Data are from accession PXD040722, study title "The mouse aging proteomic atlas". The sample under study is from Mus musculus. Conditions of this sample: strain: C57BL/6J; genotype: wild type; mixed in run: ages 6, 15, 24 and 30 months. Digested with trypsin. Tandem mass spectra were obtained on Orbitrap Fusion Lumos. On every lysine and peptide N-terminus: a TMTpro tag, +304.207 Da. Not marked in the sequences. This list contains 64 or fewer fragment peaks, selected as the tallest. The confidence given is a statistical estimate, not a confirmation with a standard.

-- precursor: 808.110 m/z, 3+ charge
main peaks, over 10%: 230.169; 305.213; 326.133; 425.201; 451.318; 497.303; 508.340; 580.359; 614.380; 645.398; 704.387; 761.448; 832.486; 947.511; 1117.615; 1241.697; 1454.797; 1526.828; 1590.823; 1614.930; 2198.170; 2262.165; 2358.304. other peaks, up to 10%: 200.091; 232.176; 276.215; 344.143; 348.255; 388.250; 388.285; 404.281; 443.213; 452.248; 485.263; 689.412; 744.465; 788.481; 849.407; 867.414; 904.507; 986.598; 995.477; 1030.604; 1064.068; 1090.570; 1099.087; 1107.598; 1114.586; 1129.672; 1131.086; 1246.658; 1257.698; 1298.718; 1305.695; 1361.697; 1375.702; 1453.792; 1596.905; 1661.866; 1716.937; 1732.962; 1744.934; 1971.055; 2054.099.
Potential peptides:
1. M[+15.9949]YKEEGLN[+0.9840]AFYK [99%]
PTMs: oxidation on M1 and deamidation on N8
Molecular formula: C93[13C]21H175N17[15N]6O31S
Intensity explained: 34%
Cleavages seen: 10 of 11
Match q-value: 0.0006
Observed mass: 2421.308 Da
Stretches of unproven order: G6-L7
Fragment matches:
mz,ion
451.318,y1
832.486,y4
1526.828,b8-64
614.380,y2
761.448,y3
305.213,whole tag
1590.823,b8
947.511,y5
1241.697,b5-64
1117.615,y7
1298.718,b6-64
1744.934,b10-64
1661.866,b9
1246.658,y8
1971.055,y11
1375.702,y9
452.248,b1
1305.695,b5
904.507,y10(2+)